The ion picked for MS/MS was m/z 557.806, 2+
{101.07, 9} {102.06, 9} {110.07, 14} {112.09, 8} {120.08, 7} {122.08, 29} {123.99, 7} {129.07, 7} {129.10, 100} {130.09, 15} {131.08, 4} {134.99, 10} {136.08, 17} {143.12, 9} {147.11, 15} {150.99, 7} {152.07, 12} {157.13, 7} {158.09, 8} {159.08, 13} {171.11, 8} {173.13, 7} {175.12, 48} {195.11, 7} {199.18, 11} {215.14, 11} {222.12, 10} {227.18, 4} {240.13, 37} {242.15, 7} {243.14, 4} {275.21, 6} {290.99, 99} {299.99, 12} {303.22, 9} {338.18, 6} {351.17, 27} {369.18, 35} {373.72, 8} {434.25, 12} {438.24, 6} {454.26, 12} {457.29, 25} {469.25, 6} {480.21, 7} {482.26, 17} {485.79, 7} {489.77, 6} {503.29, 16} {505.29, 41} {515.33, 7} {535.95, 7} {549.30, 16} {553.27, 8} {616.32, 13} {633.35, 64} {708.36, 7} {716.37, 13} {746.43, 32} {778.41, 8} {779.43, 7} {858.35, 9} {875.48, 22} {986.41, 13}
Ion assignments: y1 +R 175.12; y2 +K 303.22; y3 +M 434.25; y4 +A 505.29; y5 +Q 633.35; y6 +I 746.43; y6++ 373.72; y7 +E 875.48; y7++ 438.24; b2 +(-17.03)-QK 240.13; b3 +E 369.18; b4 +I 482.26; y1-NH3 158.09; y5-NH3 616.32; b2-H2O 222.12; b3-H2O 351.17; a4 454.26; prec-NH3++ 549.30; Q immonium 101.07; E immonium 102.06; R-NH3 immonium 112.09
Shortlist:
1. (-17.03)-QKEIQAMKR (secure, 99%)
Formula: C47H83N15O14S; Theoretical neutral mass: 1113.5965 Da; Protein: Spectrin alpha chain, erythrocytic 1 (SPTA1, P02549); Protein's organism: Homo sapiens; Observed mass: 1113.597 Da; Order not fixed by the main ion series: Q1-K2

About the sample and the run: Taxon: Homo sapiens. Recorded for this sample: run type: fraction series; material: ureter tissue; clinical group: healthy; extract: whole tissue protein extract, OFFGel isoelectric focusing prefractionation, tryptic digest; method: Q Exactive, 120 min reversed-phase gradient, DDA; fraction: OFFGel fraction 3. Proteins were cut into peptides with trypsin. Tandem mass spectra were obtained by HCD.